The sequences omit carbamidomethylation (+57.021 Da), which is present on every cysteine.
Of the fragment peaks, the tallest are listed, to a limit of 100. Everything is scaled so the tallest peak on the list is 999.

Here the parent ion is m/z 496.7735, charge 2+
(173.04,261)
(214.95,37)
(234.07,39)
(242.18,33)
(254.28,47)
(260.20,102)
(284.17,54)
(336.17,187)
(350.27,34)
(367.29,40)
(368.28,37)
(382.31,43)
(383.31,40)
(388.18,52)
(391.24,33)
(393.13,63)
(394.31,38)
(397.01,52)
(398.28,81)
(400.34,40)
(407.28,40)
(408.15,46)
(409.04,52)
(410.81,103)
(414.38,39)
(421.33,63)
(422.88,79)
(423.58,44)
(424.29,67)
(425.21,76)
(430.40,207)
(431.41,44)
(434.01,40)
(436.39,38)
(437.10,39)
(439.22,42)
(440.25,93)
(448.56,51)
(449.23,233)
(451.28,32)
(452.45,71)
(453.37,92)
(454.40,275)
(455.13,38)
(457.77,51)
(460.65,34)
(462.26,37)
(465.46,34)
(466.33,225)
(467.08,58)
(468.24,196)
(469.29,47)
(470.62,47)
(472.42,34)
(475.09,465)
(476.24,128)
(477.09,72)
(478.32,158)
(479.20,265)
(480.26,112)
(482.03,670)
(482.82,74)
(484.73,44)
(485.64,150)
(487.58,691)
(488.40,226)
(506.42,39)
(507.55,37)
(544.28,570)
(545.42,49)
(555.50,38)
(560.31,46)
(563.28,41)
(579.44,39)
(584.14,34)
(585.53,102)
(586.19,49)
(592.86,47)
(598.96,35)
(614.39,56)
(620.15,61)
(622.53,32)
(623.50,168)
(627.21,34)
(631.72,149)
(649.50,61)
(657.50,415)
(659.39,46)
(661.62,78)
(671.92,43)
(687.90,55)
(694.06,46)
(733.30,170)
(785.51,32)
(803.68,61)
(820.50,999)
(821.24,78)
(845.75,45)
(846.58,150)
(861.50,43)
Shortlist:
1. [Carbamyl]-EYLNGIIK (prob. 90%)
Explained intensity: 39%; Protein match: Uncharacterized metallophosphoesterase-like protein YydB (yydB, Q45600); Location: 62-69; Protein's organism: Bacillus subtilis; Order not shown by the fragments: G5-I6
Labelled peaks: y7 820.50 | precursor-H2O++ 487.58 | y5 544.28 | y6 657.50 | b1 173.04 | b3 449.23 | y4 430.40 | b2 336.17 | b6 733.30 | b7 846.58 | y7++ 410.81 | y2 260.20 | y5 13C 545.42 | y4 13C 431.41 | b4 563.28 | y2-H2O 242.18

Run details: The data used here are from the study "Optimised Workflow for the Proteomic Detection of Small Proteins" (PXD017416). organism=Bacillus subtilis subsp. subtilis str. 168. Conditions of this sample: strain: 168 trp+; material: cells; extract: Lys-C digest; method: LTQ Orbitrap Elite, CID. These are CID spectra. MS2 resolution: low (0.5 m/z tolerance).